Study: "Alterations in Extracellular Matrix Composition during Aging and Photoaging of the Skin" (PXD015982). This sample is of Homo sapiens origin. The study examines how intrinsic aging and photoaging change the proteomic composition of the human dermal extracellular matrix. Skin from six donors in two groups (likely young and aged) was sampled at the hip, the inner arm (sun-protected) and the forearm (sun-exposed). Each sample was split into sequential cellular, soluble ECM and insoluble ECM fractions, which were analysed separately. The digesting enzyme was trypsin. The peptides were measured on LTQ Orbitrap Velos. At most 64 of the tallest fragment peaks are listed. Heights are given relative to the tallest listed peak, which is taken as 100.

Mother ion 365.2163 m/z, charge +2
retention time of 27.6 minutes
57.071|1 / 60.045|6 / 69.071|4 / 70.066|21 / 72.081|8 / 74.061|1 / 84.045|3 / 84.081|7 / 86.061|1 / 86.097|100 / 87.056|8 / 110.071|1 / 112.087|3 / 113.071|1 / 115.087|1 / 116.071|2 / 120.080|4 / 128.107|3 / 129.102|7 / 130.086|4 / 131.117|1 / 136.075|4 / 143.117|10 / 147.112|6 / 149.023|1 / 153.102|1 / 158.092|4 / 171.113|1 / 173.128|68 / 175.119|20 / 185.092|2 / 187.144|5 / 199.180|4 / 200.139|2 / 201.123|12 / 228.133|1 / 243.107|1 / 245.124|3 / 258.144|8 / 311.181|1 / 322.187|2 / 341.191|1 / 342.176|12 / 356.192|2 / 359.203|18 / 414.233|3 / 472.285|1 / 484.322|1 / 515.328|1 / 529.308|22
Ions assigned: y1 (175.12), y3 (359.20), y4 (472.29), y5 (529.31), b2 (201.12), b3 (258.14), y1-NH3 (158.09), y2-NH3 (245.12), y3-H2O (341.19), y3-NH3 (342.18), y4-NH3^2 (228.13), a1 (60.05), a2 (173.13), int LG-CO (143.12), int LG (171.11), int PS (185.09), imm P (70.07), imm L/I (86.10), imm R-NH3 (112.09)
Candidate: SLGIPSR
Confidence: highly likely, 90%
Modified residues: none; Molecular formula: C31H56N10O10; Calculated mass: 728.4181 Da; Mass error: -0.1 ppm; Matched intensity: 77%; Neutral mass: 728.418 Da; Residues whose order the peaks leave open: S1-L2, P5-S6